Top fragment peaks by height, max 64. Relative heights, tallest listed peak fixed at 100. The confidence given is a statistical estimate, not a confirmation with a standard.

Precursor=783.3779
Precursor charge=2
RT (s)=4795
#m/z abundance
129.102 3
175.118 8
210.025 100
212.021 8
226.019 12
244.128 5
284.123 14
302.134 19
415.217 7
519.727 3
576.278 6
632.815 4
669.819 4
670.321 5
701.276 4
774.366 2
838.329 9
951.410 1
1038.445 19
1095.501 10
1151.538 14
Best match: DSVIISLHC(cam)HNDR
Reliability: weak, 50%
Other possibilities: DSVLISLHC(cam)HNDR (weak, 50%)
Fragment annotation for the leading candidate:
175.12: y1+
701.28: y5+
838.33: y6+
951.41: y7+
1038.45: y8+
519.73: y8++
1151.54: y9+
576.28: y9++
632.82: y10++
302.13: b3+
415.22: b4+
284.12: b3-H2O+
774.37: prec-H2O++

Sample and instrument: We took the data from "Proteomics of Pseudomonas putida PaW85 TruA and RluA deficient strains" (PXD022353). organism=Pseudomonas putida KT2440. Experimental condition: strain: PaW85 (KT2440 isogenic); material: whole cells; genotype: truA deletion; medium: M9 glucose + casamino acids; time: mid-log phase. Protein cleavage by trypsin. The instrument in this experiment was LTQ Orbitrap XL.